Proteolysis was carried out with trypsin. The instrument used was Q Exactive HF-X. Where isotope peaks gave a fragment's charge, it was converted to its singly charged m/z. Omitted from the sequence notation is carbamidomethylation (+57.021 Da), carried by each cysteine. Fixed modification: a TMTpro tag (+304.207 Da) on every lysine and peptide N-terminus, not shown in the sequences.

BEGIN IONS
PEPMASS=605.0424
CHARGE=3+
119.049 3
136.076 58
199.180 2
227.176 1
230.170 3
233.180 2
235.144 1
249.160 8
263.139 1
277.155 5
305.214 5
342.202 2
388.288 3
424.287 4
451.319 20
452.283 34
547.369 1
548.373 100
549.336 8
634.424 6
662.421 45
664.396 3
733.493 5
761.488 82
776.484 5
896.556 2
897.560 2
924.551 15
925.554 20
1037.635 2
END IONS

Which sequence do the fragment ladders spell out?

The precursor m/z of 605.0424 at charge 3+ translates to a neutral mass of 1812.105 Da.

The y ladder begins at 19.018 (water plus a proton) and is read from the C-terminus:
y1 451.319: +432.301 = K(+304.21)
y2 548.373: +97.054 = P
y4 776.484: +228.111 = possibly D + L/I, or E + V, or M + P (order not shown)
Remaining mass between the last y ion and MH+: 1036.63 = a gap that this step does not resolve

b ladder, read from the N-terminal end, beginning with a proton (1.007):
b1 452.283: +451.276 = F with the terminal +304.21
b2 549.336: +97.053 = P
b3 662.421: +113.085 = L/I
b4 761.488: +99.067 = V
b5 924.551: +163.063 = Y
b6 1037.635: +113.084 = L/I

These singly charged ions give only part of the sequence: FPLVYL(228.111 Da)PK. Mass does not tell L from I, so L stands for either.

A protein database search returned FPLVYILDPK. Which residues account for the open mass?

The gap of 228.111 is LD, calculated 228.111.
Peptide mass: 1812.105 Da (calculated).

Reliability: very high
Identified fragments: 136.076: immonium Y | 199.180: internal IL-CO | 227.176: internal IL | 235.144: internal VY-CO | 249.160: internal YI-CO | 263.139: internal VY | 277.155: internal YI | 305.214: intact tag | 342.202: internal ILD | 424.287: a1 | 451.319: y1 | 452.283: b1 | 548.373: y2 | 549.336: b2 | 634.424: a3 | 662.421: b3 | 733.493: a4 | 761.488: b4 | 776.484: y4 | 896.556: a5 | 897.560: a5 13C | 924.551: b5 | 1037.635: b6